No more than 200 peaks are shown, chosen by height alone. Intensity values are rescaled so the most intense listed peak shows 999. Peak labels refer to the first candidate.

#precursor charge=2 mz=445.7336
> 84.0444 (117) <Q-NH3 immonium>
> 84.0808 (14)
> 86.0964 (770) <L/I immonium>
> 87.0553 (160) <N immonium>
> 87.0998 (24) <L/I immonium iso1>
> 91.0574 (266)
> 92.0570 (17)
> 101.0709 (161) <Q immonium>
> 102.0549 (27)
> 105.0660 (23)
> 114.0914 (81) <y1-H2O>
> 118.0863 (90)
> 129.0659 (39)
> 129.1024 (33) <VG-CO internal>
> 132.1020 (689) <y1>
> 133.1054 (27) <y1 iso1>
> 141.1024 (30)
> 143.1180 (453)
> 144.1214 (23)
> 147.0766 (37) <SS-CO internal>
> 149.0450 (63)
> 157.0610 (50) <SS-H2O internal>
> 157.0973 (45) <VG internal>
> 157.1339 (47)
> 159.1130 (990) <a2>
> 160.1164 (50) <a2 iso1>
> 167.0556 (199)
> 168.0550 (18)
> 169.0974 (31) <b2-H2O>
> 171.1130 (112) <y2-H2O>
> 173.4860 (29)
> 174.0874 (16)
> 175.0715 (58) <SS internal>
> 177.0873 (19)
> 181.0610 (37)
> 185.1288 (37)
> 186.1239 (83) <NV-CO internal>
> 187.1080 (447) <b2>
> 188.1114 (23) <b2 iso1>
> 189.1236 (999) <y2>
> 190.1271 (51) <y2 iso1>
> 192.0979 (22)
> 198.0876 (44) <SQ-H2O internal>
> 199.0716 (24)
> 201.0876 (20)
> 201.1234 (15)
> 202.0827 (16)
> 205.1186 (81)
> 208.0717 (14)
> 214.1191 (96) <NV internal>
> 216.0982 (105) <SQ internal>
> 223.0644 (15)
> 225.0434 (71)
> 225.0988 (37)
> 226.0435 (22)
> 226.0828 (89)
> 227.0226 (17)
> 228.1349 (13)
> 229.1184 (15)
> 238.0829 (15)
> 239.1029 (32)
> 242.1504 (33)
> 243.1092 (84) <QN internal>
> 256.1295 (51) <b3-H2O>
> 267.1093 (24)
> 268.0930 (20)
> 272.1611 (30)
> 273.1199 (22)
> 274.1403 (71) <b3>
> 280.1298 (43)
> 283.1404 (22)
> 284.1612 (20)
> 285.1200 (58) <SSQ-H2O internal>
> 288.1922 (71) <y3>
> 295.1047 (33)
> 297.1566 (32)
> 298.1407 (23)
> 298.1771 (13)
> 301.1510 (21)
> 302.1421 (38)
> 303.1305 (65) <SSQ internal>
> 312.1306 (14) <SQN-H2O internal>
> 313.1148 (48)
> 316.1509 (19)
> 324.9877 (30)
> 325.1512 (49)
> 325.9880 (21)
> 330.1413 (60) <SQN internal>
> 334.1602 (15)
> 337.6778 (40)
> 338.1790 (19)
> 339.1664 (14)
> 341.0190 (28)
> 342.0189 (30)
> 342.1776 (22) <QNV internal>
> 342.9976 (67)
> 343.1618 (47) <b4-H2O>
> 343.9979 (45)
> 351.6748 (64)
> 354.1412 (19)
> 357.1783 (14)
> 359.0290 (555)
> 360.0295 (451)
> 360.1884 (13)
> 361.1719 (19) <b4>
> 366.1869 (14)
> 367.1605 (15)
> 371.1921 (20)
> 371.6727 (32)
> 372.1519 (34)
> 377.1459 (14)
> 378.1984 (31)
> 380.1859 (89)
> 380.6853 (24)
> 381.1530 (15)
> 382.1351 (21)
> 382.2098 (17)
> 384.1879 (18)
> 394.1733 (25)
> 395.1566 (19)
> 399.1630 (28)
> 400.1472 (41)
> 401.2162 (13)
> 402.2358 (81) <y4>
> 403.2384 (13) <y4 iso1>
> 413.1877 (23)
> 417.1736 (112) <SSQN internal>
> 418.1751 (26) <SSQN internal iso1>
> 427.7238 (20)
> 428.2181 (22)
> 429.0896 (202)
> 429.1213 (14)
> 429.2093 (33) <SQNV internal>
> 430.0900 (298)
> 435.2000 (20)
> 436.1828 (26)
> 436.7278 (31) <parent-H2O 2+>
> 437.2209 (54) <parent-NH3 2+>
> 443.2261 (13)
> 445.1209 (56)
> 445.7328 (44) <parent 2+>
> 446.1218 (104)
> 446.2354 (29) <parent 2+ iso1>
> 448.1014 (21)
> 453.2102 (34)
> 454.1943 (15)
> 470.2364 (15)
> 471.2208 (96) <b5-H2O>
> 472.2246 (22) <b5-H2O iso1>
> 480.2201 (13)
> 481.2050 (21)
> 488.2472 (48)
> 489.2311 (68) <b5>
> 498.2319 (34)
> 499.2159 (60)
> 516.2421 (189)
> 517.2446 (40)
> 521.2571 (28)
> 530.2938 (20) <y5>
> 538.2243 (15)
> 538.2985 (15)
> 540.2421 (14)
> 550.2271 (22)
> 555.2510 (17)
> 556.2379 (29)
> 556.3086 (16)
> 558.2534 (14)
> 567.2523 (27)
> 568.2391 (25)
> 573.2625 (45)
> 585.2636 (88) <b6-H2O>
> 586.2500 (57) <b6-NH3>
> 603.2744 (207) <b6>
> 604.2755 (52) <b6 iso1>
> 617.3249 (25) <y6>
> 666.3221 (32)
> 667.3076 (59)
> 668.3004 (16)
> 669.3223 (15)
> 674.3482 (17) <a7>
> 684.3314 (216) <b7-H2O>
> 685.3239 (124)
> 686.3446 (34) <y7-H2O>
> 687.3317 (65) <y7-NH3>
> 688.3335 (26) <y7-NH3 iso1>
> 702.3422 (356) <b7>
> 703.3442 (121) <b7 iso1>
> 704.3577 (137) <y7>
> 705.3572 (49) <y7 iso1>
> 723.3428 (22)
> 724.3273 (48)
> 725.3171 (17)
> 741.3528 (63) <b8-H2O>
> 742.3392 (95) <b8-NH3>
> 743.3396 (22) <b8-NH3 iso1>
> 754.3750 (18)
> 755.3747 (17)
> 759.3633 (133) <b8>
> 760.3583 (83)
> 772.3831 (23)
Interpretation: SVSSQNVGL
Match probability: 99%
Mods: none
Chemical formula: C36H63N11O15
Mass error: +2.4 ppm
Bond coverage: 7 of 8
Organism: Homo sapiens
Order taken from the database: S1-V2
Probably co-isolated: ALSQGVESV, 2+, precursor 445.24. Ions: 118.09 is y1, 185.13 is b2, 205.12 is y2, 272.16 is b3, 334.16 is y3, 556.31 is b6, 772.38 is b8

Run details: The biological material was derived from Homo sapiens. Sample details: run type: fraction series; strain: SK-N-MC expressing HLA-A*02:01; material: cells; health: Ewing sarcoma; treatment: interferon gamma; dose: 100 IU/mL; time: 24 h; extract: HLA class I peptides (bb7.2 immunoprecipitation); fraction: 2. Was there a digestion step? No, the peptides were measured without protease treatment. Precursors were fragmented using HCD; instrument: Orbitrap Fusion.